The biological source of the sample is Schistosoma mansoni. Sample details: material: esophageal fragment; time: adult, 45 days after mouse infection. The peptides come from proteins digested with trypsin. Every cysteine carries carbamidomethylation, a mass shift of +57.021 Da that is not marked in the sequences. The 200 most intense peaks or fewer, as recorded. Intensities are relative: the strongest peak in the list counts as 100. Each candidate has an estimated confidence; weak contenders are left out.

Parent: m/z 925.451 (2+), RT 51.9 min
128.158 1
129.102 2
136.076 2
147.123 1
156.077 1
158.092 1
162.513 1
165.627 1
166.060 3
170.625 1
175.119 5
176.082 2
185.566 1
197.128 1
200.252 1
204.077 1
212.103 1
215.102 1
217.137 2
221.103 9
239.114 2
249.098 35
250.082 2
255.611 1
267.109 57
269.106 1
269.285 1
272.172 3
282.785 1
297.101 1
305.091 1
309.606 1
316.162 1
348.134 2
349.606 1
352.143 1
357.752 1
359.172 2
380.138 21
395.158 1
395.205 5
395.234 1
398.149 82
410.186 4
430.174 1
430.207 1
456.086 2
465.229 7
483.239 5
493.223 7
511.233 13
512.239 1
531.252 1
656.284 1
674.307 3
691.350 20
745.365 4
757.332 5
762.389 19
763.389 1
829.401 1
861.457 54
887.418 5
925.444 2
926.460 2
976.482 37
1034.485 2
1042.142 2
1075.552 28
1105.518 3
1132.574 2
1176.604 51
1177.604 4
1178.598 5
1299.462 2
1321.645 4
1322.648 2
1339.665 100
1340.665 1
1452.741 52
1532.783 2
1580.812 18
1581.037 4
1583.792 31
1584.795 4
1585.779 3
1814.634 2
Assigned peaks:
imm(Y)	136.076
y1-NH3	158.092
y1	175.119
int(PN)	212.103
int(VD)	215.102
a2	239.114
b2-H2O	249.098
b2	267.109
int(HM)	269.106
y3-NH3	316.162
int(PNF)	359.172
b3-H2O	380.138
b3	398.149
int(APNF)	430.207
a4	483.239
b4-H2O	493.223
b4	511.233
b4 isotope	512.239
b5-H2O	656.284
y6	691.350
y7-NH3	745.365
b6-H2O	757.332
y7	762.389
y7 isotope	763.389
y8	861.457
p++	925.444
y9	976.482
y10	1075.552
y11	1176.604
y11 isotope	1177.604
y11 2nd isotope	1178.598
y12-H2O	1321.645
y12-H2O isotope	1322.648
y12	1339.665
y12 isotope	1340.665
y13	1452.741
y14	1583.792
y14 isotope	1584.795
Best match: EHMIYTVDVAPNFASR
Reliability: very strong, 99%
Modified residues: none
Chemical formula: C82H124N22O25S
Calculated mass: 1848.8829 Da
Cleavages seen: 10 of 15
Source protein: Peptidase_M16 domain-containing protein (A0A5K4FD16)
Organism: Schistosoma mansoni
Neutral mass: 1848.887 Da
Stretches of unproven order: E1-H2, P11-S15